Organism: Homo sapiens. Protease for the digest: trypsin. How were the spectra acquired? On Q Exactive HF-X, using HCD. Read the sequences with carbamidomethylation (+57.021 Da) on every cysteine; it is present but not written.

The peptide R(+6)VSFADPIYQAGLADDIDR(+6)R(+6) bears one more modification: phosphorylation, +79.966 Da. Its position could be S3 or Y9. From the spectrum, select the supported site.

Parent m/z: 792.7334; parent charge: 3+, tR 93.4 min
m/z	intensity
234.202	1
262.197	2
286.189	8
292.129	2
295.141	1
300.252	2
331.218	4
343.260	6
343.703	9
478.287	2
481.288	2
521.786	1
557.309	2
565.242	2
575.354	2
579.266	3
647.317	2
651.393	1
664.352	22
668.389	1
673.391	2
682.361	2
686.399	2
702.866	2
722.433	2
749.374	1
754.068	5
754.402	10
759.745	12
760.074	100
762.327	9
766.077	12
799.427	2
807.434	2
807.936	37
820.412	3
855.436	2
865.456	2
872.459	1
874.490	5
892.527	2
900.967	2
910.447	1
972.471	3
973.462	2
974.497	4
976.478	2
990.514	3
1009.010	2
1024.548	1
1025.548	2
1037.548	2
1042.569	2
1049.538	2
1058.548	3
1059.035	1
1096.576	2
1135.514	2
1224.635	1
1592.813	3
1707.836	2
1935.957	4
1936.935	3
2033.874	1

It is on S3, making the peptide R(+6)VS(ph)FADPIYQAGLADDIDR(+6)R(+6). The fragment evidence, b6 at 762.327, y14^2 at 807.936 and y17^2 at 974.497, agrees with S3 but not with Y9.

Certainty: very strong
Peak labels: 234.202: a2, 262.197: b2, 286.189: y4^2, 292.129: internal YQ, 331.218: b3-H3PO4, 343.260: y2, 343.703: y5^2, 478.287: b4-H3PO4, 521.786: y9^2, 557.309: y10^2, 664.352: b6-H3PO4, 668.389: y5-H2O, 686.399: y5, 702.866: y12^2, 760.074: p-H3PO4^3, 762.327: b6, 799.427: y14-NH3^2, 807.936: y14^2, 855.436: y7-NH3, 865.456: y15^2, 872.459: y7, 874.490: b8-H3PO4, 900.967: y16^2, 972.471: b8, 974.497: y17^2, 1009.010: y18-H3PO4^2, 1024.548: y9-H2O, 1025.548: y9-NH3, 1037.548: b9-H3PO4, 1042.569: y9, 1049.538: b19-H3PO4^2, 1058.548: y19-H3PO4^2, 1096.576: y10-NH3, 1224.635: y11-NH3, 1592.813: b15-H3PO4, 1707.836: b16-H3PO4, 1935.957: b18-H3PO4